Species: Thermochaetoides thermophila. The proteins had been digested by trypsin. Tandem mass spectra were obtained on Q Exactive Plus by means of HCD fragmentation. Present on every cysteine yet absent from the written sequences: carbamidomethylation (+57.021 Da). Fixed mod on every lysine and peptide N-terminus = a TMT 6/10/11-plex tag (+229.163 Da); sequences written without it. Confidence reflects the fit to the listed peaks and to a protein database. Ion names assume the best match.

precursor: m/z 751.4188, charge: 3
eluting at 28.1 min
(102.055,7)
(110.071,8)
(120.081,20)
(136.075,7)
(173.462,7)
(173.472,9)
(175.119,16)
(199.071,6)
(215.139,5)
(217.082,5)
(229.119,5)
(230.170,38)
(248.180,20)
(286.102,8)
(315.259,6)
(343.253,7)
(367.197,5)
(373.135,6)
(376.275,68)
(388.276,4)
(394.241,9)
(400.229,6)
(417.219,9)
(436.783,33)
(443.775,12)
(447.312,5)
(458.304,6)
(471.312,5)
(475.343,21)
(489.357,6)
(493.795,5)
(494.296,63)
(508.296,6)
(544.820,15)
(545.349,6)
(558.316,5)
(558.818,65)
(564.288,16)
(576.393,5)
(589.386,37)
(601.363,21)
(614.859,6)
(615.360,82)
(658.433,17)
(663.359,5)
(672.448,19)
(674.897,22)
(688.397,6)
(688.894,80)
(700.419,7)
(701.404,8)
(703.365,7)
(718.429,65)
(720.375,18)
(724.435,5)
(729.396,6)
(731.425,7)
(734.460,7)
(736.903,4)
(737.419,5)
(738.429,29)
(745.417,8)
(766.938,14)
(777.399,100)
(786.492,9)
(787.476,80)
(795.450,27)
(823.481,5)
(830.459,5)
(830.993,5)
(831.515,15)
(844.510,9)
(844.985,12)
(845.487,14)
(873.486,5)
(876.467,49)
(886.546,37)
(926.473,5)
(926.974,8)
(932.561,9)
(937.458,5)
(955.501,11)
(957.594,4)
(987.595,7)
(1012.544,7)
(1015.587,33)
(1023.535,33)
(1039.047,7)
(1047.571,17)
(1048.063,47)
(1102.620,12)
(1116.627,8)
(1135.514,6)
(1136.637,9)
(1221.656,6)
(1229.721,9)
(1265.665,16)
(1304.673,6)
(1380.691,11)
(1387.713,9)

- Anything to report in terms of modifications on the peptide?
  The answer is no.

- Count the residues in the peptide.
  The peptide is 17 residues long.

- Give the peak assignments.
  m/z 175.119: y1
m/z 417.219: y4
m/z 564.288: y5
m/z 663.359: y6
m/z 720.375: y7
m/z 777.399: y8
m/z 876.467: y9
m/z 1023.535: y10
m/z 1265.665: y12
m/z 1380.691: y13
m/z 955.501: y16(2+)
m/z 343.253: b1
m/z 436.783: b4(2+)
m/z 494.296: b5(2+)
m/z 1116.627: b6
m/z 558.818: b6(2+)
m/z 1229.721: b7
m/z 615.360: b7(2+)
m/z 688.894: b8(2+)
m/z 738.429: b9(2+)
m/z 766.938: b10(2+)
m/z 795.450: b11(2+)
m/z 844.985: b12(2+)
m/z 315.259: a1
m/z 745.417: precursor-18(3+)
m/z 102.055: imm(E)
m/z 120.081: imm(F)
m/z 230.170: whole tag
m/z 845.487: b12(2+) M+1

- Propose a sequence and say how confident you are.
  1. IKGDDELFVGGVFGANR (confidence 0.99)

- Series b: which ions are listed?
  b1, b4, b5, b6, b7, b8, b9, b10, b11 and b12.

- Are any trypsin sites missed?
  n = 1; after K2.

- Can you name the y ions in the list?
  y1, y4, y5, y6, y7, y8, y9, y10, y12, y13 and y16.

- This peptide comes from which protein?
  protein-tyrosine-phosphatase (CTHT_0021070, G0S3H6, Chaetomium thermophilum), residues 81 to 97.